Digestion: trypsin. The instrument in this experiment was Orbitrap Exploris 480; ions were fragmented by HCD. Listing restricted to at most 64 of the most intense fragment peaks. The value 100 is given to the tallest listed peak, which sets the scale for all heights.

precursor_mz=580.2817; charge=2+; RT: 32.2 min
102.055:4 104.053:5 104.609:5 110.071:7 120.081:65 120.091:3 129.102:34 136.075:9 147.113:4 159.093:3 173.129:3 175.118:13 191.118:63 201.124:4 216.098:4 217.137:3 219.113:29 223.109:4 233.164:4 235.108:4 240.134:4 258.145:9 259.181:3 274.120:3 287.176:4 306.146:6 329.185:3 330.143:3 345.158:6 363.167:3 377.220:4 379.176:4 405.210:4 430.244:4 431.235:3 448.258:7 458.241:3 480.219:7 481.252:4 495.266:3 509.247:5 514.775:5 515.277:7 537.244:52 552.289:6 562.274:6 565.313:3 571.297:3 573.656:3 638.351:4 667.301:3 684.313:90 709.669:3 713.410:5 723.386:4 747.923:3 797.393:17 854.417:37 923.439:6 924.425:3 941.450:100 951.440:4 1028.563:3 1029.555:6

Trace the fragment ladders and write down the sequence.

The precursor, m/z 580.2817 with charge state 2+, has neutral mass 1158.549 Da.

y series from the C-terminal end, starting value H2O + H+ (19.018):
y1 175.118: +156.100 = R
y3 379.176: +204.058 = perhaps C + T, or G + M(+15.99) (order unknown)
y4 480.219: +101.043 = T
y5 537.244: +57.025 = G
y6 684.313: +147.069 = F
y7 797.393: +113.080 = L/I
y8 854.417: +57.024 = G
y9 941.450: +87.033 = S
From the last y ion to the intact peptide (MH+): 218.11 = perhaps A + F (order unknown)

Reading the b ions from the N-terminus, with a proton (1.007) as the start:
b2 219.113: +218.106 = perhaps A + F (order unknown)
b3 306.146: +87.033 = S
b4 363.167: +57.021 = G

From these steps alone: [218.106]SGLFGT[204.058]R. L = Leu or Ile.

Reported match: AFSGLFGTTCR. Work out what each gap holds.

AF weighs 218.106, for the gap of 218.106.
TC weighs 204.057, for the gap of 204.058.
Its calculated mass is 1158.549 Da, and the precursor gives 1158.549.

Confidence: firm
Assignments:
- 175.118: y1
- 379.176: y3
- 480.219: y4
- 537.244: y5
- 684.313: y6
- 797.393: y7
- 854.417: y8
- 941.450: y9
- 219.113: b2
- 306.146: b3
- 363.167: b4
- 923.439: y9-H2O
- 924.425: y9-NH3
- 345.158: b4-H2O
- 458.241: b5-H2O
- 191.118: a2
- 235.108: internal-FS
- 240.134: internal-SGL-H2O
- 258.145: internal-SGL
- 405.210: internal-FSGL
- 120.081: imm(F)